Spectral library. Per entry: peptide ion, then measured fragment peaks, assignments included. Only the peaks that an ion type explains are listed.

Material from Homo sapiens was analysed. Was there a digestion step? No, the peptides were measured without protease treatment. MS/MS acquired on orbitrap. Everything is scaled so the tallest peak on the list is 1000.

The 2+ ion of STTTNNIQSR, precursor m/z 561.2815
```
84.05[68] Imm-Q-NH3
161.09[321] a2
171.08[232] b2-H2O
175.11[62] internal-TT-CO
175.12[117] y1
185.09[147] internal-TT-H2O
189.09[358] b2
203.10[141] internal-TT
262.15[218] y2
272.12[257] b3-H2O
373.18[130] b4-H2O
390.21[490] y3
503.30[334] y4
552.77[71] prec-NH3++
617.34[488] y5
714.35[127] b7-H2O
731.38[1000] y6
815.40[84] y7-NH3
832.43[861] y7
915.46[177] y8-H2O
933.47[857] y8
```
Confidence in the match: 0.99

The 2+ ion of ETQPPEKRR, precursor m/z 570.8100
```
101.07[20] Imm-Q
175.12[28] y1
459.31[11] y3
765.44[40] y6-NH3
782.47[114] y6
893.50[13] y7-NH3
910.53[12] y7
966.50[15] b8
1011.57[67] y8
1140.61[1000] prec
```
Confidence in the match: 0.99

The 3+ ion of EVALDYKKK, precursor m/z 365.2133
```
84.05[167] Imm-E-H2O
84.08[191] Imm-K-NH3
86.10[536] Imm-L/I
102.06[39] a1
129.10[557] y1-H2O
130.09[60] y1-NH3
136.08[104] Imm-Y
147.11[115] y1
157.13[726] internal-AL-CO
185.13[183] internal-AL
201.12[196] a2
211.11[109] b2-H2O
229.12[74] b2
257.20[97] y2-H2O
275.21[103] y2
292.17[76] internal-YK
300.16[95] b3
403.30[85] y3
407.19[24] internal-DYK
535.29[53] internal-DYKK
566.37[523] y4
663.39[177] y5-H2O
681.39[1000] y5
776.47[137] y6-H2O
794.47[656] y6
847.51[165] y7-H2O
865.51[743] y7
```
Confidence in the match: 0.99

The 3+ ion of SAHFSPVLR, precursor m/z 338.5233
```
72.08[137] Imm-V
86.10[116] Imm-L/I
110.07[242] Imm-H
120.08[224] Imm-F
131.08[44] a2
158.09[59] y1-NH3
169.13[72] internal-PV-CO
175.12[417] y1
197.13[42] internal-PV
209.10[97] internal-AH
265.62[49] b5++
271.18[111] y2-NH3
278.12[84] b3-H2O
285.14[66] internal-HF
288.20[1000] y2
296.14[228] b3
354.16[43] internal-HFS-H2O
372.17[58] internal-HFS
387.27[499] y3
415.21[40] a4
419.24[77] y7-H2O++
443.20[149] b4
484.32[553] y4
502.24[169] a5
512.23[219] b5-H2O
530.24[497] b5
571.36[44] y5
599.29[86] a6
609.28[154] b6-H2O
627.29[269] b6
718.42[66] y6
```
Confidence in the match: 0.99

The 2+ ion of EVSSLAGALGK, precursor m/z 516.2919
```
72.08[453] Imm-V
84.08[116] Imm-K-NH3
86.10[510] Imm-L/I
102.06[77] a1
129.07[85] internal-AG
129.10[166] y1-H2O
201.12[1000] a2
204.13[296] y2
211.11[180] b2-H2O
229.12[220] b2
242.15[143] internal-LAG
298.14[103] b3-H2O
317.22[193] y3
445.28[374] y5
629.40[298] y7
716.43[196] y8
803.46[640] y9
```
Confidence in the match: 0.99